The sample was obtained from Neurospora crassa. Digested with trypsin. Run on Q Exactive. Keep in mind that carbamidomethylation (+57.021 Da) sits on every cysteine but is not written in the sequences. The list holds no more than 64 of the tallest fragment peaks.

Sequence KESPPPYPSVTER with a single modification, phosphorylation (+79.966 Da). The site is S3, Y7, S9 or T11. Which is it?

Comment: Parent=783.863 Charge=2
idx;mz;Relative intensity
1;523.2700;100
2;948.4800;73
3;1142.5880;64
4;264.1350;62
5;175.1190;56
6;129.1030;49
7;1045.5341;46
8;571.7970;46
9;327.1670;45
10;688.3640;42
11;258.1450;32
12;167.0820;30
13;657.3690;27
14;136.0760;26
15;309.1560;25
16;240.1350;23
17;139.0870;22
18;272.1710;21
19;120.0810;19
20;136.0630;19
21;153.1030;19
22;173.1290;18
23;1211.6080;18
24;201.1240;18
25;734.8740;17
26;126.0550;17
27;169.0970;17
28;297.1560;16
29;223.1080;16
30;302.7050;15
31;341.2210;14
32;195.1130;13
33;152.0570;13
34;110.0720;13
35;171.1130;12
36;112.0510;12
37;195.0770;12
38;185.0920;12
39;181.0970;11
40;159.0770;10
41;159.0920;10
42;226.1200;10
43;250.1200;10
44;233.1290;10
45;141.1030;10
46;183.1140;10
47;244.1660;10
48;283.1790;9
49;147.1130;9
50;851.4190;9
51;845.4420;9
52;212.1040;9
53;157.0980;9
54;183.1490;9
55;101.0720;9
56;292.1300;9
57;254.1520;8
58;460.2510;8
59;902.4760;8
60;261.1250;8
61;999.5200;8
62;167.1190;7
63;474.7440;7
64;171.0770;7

The modified site is S3, giving KES[Phospho]PPPYPSVTER. The signal assigned to y9++ at 523.2700, y8+ at 948.4800 and y10+ at 1142.5880 is compatible with S3 and not with Y7. Checked against y9++ at 523.2700, y8+ at 948.4800 and y10+ at 1142.5880: S3 fits, no fit for S9. S3, not T11, is consistent with y9++ at 523.2700, y8+ at 948.4800 and y10+ at 1142.5880.

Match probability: 99%
Ion assignments:
136.0760 Imm-Y
157.0980 internal-PS-CO
167.0820 internal-PS-H2O
167.1190 internal-PP-CO
173.1290 internal-VT-CO
175.1190 y1+
183.1140 internal-VT-H2O
185.0920 internal-PS
195.1130 internal-PP
201.1240 internal-VT
233.1290 internal-PY-CO
240.1350 b2-H2O+
258.1450 b2+
261.1250 internal-PY
327.1670 b3-H3PO4+
474.7440 y8++
523.2700 y9++
571.7970 y10++
688.3640 y6+
734.8740 p-H3PO4++
948.4800 y8+
1045.5341 y9+
1142.5880 y10+
1211.6080 y11-H3PO4+